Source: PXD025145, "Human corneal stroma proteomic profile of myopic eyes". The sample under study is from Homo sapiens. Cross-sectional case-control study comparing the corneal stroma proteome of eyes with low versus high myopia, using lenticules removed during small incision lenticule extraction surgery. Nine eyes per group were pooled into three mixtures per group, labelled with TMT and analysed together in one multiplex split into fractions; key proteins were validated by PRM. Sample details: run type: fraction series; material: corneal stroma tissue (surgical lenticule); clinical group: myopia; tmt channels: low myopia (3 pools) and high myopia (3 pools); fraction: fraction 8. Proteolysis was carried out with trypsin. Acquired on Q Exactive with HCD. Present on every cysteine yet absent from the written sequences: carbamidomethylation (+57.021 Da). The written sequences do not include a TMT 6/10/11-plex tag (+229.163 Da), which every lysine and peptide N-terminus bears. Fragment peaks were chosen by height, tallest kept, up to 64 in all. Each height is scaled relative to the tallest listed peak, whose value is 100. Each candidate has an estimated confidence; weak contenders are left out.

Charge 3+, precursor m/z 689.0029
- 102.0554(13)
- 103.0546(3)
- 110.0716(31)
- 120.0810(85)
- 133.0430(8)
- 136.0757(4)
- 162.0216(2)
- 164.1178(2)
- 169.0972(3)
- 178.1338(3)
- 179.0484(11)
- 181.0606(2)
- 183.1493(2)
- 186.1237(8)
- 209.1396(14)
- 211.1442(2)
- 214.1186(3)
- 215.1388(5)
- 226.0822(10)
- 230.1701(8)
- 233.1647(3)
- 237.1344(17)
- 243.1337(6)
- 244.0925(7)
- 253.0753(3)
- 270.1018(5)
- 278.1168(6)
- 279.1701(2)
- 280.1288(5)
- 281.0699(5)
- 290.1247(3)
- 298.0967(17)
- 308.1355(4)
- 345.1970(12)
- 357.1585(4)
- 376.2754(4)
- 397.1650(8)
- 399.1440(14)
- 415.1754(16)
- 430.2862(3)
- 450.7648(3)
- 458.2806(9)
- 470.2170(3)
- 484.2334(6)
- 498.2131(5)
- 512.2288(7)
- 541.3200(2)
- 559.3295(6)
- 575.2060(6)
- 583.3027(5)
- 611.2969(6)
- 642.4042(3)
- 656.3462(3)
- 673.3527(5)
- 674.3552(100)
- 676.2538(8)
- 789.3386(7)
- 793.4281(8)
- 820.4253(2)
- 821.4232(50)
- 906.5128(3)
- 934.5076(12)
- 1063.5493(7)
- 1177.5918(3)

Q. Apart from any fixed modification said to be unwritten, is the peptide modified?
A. Negative.

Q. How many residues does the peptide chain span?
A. The peptide has 15 residues.

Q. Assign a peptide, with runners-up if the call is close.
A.
1. DLTDFLENVLTCHVC: 0.99

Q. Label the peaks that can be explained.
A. y1 179.0484; y2 278.1168; y3 415.1754; y4 575.2060; y5 676.2538; y6 789.3386; b1 345.1970; b2 458.2806; b3 559.3295; b4 674.3552; b5 821.4232; b6 934.5076; b7 1063.5493; b8 1177.5918; y3-H2O 397.1650; b3-H2O 541.3200; b4-H2O 656.3462; a2 430.2862; a5 793.4281; a6 906.5128; internal-NV-CO 186.1237; internal-HV-CO 209.1396; internal-NV 214.1186; internal-LT 215.1388; internal-EN-H2O 226.0822; internal-HV 237.1344; internal-LE 243.1337; internal-EN 244.0925; internal-CH-CO 270.1018; internal-CH 298.0967; internal-TCH 399.1440; internal-TCHV 498.2131; internal-LTCH 512.2288; imm E 102.0554; imm H 110.0716; imm F 120.0810; imm C(cam) 133.0430; tag ion 230.1701

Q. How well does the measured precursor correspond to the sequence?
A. Calculated m/z: 689.0026; error: +0.5 ppm.

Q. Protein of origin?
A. Collagen alpha-3(VI) chain (COL6A3, P12111), residues 2573 to 2587.

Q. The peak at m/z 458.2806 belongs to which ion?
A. m/z 458.2806 corresponds to b2, i.e. the first 2 residues (DL), charge 1+.